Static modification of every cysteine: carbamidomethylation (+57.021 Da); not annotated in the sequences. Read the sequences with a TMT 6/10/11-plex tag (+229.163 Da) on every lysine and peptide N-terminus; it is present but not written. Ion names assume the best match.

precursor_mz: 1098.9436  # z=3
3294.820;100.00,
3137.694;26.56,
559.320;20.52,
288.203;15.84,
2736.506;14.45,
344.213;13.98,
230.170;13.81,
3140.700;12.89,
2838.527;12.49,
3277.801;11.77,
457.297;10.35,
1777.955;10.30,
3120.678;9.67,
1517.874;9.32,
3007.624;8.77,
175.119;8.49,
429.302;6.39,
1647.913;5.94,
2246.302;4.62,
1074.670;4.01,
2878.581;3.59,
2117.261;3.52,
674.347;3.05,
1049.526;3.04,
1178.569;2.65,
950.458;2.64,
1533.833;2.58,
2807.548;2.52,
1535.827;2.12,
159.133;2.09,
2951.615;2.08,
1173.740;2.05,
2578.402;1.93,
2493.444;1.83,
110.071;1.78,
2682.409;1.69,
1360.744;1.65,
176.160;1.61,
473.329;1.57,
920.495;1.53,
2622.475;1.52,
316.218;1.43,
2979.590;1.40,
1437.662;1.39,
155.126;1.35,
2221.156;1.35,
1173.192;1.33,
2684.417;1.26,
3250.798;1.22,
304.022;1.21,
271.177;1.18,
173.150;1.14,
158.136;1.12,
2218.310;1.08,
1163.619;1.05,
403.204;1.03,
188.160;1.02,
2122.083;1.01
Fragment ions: 175.119 = y1, 288.203 = y2, 559.320 = y5, 674.347 = y6, 950.458 = y8, 1049.526 = y9, 1178.569 = y10, 1535.827 = y11, 1777.955 = y13, 2122.083 = y16, 2221.156 = y17, 2578.402 = y18, 2838.527 = y20, 2951.615 = y21, 344.213 = b1, 457.297 = b2, 1074.670 = b5, 1173.740 = b6, 1517.874 = b9, 2117.261 = b12, 2246.302 = b13, 1173.192 = b14 2+, 2736.506 = b17, 2807.548 = b18, 2878.581 = b19, 3007.624 = b20, 271.177 = y2-NH3, 316.218 = a1, 429.302 = a2, 2218.310 = a13, 1647.913 = prec 2+, 3294.820 = prec, 230.170 = whole tag
Proposed sequence: NLPYKVTQDELKEVFEDAAEIR
Match confidence: 99%
Modifications: only the fixed ones
Elemental formula: C140[13C]12H243N32[15N]3O45
Theoretical neutral mass: 3293.8116 Da
Precursor mass error: -0.8 ppm
Intensity explained: 76%
Protein: Nucleolin (NCL, P19338)
Residues: 399-420
Protein's organism: Homo sapiens

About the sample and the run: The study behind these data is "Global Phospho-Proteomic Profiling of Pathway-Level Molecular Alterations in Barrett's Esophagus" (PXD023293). Source species: Homo sapiens. Proteolytic enzyme: trypsin. Data acquired on Q Exactive HF-X. Fragment m/z values are singly charged equivalents where a charge could be assigned, and as recorded otherwise.